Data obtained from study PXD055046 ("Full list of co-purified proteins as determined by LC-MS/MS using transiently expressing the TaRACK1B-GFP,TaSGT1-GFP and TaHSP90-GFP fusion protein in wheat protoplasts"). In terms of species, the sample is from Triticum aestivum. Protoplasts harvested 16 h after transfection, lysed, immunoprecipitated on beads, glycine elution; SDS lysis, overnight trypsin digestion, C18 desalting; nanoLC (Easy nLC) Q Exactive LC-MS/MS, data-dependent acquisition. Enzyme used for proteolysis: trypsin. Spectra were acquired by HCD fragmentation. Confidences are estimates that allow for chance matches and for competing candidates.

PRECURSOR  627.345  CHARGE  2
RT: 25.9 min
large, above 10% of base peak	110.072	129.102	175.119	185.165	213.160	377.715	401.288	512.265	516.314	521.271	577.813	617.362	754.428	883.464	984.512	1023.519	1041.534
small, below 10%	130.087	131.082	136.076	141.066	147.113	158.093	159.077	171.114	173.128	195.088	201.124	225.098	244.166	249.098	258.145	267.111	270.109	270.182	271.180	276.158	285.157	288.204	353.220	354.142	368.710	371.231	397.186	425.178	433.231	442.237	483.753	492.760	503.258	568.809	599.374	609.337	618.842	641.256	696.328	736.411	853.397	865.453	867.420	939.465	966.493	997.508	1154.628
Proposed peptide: VIGTEHTDILR (prob. 0.99)
Calculated mass: 1252.6776 Da; Cleavages seen: 10 of 10; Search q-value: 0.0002; Neutral mass: 1252.675 Da; Order not fixed by the main ion series: none
Ions assigned: 175.119 (y1); 288.204 (y2); 401.288 (y3); 516.314 (y4); 617.362 (y5); 754.428 (y6); 377.715 (y6++); 883.464 (y7); 442.237 (y7++); 984.512 (y8); 492.760 (y8++); 1041.534 (y9); 521.271 (y9++); 1154.628 (y10); 577.813 (y10++); 213.160 (b2); 270.182 (b3); 371.231 (b4); 966.493 (b9); 483.753 (b9++); 158.093 (y1-NH3); 271.180 (y2-NH3); 736.411 (y6-H2O); 368.710 (y6-H2O++); 865.453 (y7-H2O); 433.231 (y7-H2O++); 1023.519 (y9-H2O); 512.265 (y9-H2O++); 568.809 (y10-H2O++); 353.220 (b4-H2O); 185.165 (a2); 131.082 (int GT-CO); 141.066 (int GT-H2O); 159.077 (int GT); 171.114 (int IG); 249.098 (int EH-H2O); 267.111 (int EH); 354.142 (int HTD); 425.178 (int GTEH); 110.072 (immonium H)